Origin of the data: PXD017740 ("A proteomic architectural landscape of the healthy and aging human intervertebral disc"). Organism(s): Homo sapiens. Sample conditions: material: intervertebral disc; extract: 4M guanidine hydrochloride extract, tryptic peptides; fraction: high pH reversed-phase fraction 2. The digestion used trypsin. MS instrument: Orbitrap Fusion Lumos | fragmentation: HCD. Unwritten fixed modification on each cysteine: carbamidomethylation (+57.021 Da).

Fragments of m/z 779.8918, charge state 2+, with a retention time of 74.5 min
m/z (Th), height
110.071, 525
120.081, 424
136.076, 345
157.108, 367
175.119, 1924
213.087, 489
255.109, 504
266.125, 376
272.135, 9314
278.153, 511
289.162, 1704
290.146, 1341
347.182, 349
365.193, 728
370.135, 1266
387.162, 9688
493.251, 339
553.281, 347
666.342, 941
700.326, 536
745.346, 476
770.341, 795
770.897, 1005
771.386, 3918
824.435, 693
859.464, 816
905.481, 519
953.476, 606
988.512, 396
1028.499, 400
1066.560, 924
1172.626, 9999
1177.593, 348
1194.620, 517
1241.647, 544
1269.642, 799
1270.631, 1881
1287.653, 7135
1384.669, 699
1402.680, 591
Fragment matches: 175.119: y1, 289.162: y2, 859.464: y7, 988.512: y8, 1172.626: y10, 1287.653: y11, 1402.680: y12, 272.135: b2, 387.162: b3, 700.326: b6, 1028.499: b9, 1270.631: b11, 1384.669: b12, 157.108: y1-H2O, 1269.642: y11-H2O, 255.109: b2-NH3, 370.135: b3-NH3, 771.386: prec-NH3 2+
Proposed peptides:
* RDN[Deamidated]ALELSQLENR | almost certain, 99%
Formula: C63H107N21O25; Theoretical neutral mass: 1557.7747 Da; Precursor error: -3.6 ppm; Share of listed intensity explained: 80%; Cleavages seen: 8 of 12; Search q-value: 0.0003; Protein's organism: Homo sapiens; Order not shown by the fragments: A4-L5, L7-Q9, L10-E11